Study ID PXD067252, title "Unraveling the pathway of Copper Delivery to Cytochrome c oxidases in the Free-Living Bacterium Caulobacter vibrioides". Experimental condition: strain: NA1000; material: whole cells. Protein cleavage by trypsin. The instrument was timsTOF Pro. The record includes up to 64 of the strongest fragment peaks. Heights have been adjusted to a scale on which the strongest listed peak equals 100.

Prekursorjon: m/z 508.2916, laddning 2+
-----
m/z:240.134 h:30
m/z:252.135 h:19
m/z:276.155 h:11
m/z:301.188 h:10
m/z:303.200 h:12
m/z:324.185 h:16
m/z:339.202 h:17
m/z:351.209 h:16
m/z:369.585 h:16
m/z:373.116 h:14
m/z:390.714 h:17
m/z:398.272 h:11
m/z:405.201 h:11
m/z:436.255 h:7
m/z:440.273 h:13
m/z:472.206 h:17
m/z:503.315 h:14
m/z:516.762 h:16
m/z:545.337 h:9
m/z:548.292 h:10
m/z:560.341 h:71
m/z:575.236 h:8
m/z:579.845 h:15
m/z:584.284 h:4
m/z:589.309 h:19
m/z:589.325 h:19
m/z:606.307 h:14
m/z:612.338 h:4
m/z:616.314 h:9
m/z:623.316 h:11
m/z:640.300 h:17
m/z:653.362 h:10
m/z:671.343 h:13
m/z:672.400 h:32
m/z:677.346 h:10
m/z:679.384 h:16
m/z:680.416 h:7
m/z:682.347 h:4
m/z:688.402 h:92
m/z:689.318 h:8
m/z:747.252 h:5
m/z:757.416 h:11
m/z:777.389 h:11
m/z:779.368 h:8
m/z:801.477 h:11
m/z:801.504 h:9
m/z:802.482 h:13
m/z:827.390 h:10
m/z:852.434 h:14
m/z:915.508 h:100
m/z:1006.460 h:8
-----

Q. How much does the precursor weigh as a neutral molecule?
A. Take the m/z, subtract 1.00728, multiply what remains by 2, and you get 1014.569 Da.

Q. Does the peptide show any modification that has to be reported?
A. No, none.

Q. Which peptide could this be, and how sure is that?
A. VDIQGVTVGK, probability 0.99

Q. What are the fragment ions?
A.
| m/z | ion |
|---|---|
| 303.200 | y3 |
| 503.315 | y5 |
| 560.341 | y6 |
| 612.338 | b6 |
| 688.402 | y7 |
| 801.477 | y8 |
| 852.434 | b9-NH3 |

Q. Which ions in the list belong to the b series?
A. b6.

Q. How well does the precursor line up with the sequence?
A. From the calculated m/z, 508.2928, an error of -2.3 ppm follows.